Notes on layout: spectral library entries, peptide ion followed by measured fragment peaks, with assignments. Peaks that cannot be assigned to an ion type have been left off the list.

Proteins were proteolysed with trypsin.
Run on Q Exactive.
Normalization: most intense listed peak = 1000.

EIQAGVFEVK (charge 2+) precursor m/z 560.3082
	120.0810 500 (imm F)
	129.1023 1000 (y1-H2O)
	130.0867 182 (y1-NH3)
	147.1127 338 (y1)
	215.1391 825 (a2)
	225.1229 243 (b2-H2O)
	228.1346 118 (int(AGV))
	228.1712 64 (y2-H2O)
	243.1340 96 (b2)
	246.1813 411 (y2)
	304.1651 98 (int(GVF))
	353.1814 372 (b3-H2O)
	357.2157 182 (y3-H2O)
	375.2261 85 (y3)
	376.1863 109 (int(VFE))
	424.2220 79 (b4-H2O)
	430.2367 93 (y8-H2O++)
	433.2075 146 (int(GVFE))
	522.2927 319 (y4)
	678.3832 215 (y6)
	749.4203 230 (y7)
	860.4529 132 (y8-NH3)
Posterior probability: 0.99

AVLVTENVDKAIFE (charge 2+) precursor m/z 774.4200
	120.0810 1000 (imm F)
	130.0501 78 (y1-H2O)
	143.1180 380 (a2)
	148.0604 259 (y1)
	171.1129 681 (b2)
	173.1288 56 (int(VT-CO))
	183.1126 62 (int(VT-H2O))
	185.1648 218 (int(VL-CO))
	186.1232 75 (int(NV-CO))
	201.1234 137 (int(VT))
	203.1029 64 (int(TE-CO))
	213.0870 249 (int(TE-H2O))
	213.1598 157 (int(VL))
	214.1194 66 (int(NV))
	231.0970 157 (int(TE))
	244.0932 88 (int(EN))
	244.1301 102 (int(DK))
	284.1968 640 (b3)
	295.1290 622 (y2)
	315.1682 54 (int(DKA))
	329.1458 56 (int(NVD))
	345.1403 148 (int(TEN))
	383.2676 81 (b4)
	428.2522 58 (int(DKAI))
	444.2081 127 (int(VTEN))
	607.3508 55 (y5)
	826.4676 70 (b8)
	1122.6178 67 (b11-H2O)
	1140.6279 162 (b11)
Posterior probability: 0.99

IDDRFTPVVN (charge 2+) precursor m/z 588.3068
	120.0810 373 (imm F)
	133.0609 1000 (y1)
	201.1235 128 (a2)
	215.1028 225 (y2-NH3)
	229.1163 58 (b2)
	232.1290 335 (y2)
	414.2049 71 (b7-H2O++)
	423.2112 85 (b7++)
	500.2469 137 (b4)
	520.2506 81 (int(DRFT))
	647.3116 52 (b5)
	720.3651 112 (a6)
	730.3506 128 (b6-H2O)
	748.3625 297 (b6)
	916.4890 800 (a8)
	944.4835 408 (b8)
	1015.5568 262 (a9)
	1043.5511 63 (b9)
Posterior probability: 0.99